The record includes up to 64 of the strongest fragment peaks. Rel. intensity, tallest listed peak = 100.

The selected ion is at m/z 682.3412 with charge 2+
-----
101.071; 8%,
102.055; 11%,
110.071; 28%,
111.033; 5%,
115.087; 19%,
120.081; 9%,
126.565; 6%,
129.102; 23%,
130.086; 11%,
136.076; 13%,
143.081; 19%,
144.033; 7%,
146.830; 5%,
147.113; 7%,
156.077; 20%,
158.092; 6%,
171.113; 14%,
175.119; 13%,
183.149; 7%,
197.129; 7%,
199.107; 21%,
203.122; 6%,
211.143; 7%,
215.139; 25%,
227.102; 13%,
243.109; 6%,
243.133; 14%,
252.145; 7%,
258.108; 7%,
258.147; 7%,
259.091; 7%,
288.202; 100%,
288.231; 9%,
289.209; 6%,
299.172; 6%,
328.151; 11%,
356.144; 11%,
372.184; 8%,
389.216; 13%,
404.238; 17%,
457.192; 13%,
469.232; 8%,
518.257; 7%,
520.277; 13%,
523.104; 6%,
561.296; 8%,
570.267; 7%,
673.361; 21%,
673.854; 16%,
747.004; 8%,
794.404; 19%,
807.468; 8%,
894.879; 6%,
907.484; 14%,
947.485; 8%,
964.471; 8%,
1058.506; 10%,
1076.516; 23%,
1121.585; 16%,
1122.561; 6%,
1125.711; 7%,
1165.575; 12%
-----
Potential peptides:
1. TPEELIYENQK, confident, 99%
Modified residues: none
Precursor mass error: +0.8 ppm
Bonds covered: 7 of 10
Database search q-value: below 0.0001
Source protein: Uncharacterized protein LOC103517768 (LOC103517768, A0A1S4ELL7)
Location: 1320-1330
Species: Diaphorina citri
Precursor neutral mass: 1362.668 Da
Order taken from the database: T1-P2, I6-Y7, N9-Q10
Fragment ions: 101.071 (immonium Q); 102.055 (immonium E); 129.102 (y(1)-H2O); 130.086 (y(1)-NH3); 136.076 (immonium Y); 147.113 (y(1)); 171.113 (a(2)); 199.107 (b(2)); 258.147 (y(2)-NH3); 328.151 (b(3)); 356.144 (internal-PEE); 372.184 (y(3)-NH3); 389.216 (y(3)); 457.192 (b(4)); 469.232 (internal-PEEL); 518.257 (y(4)); 794.404 (y(6)); 907.484 (y(7)); 1165.575 (y(9))

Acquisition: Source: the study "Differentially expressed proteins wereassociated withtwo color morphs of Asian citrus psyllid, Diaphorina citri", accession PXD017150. Species: Diaphorina citri. The peptides result from digestion with trypsin. MS instrument: Q Exactive.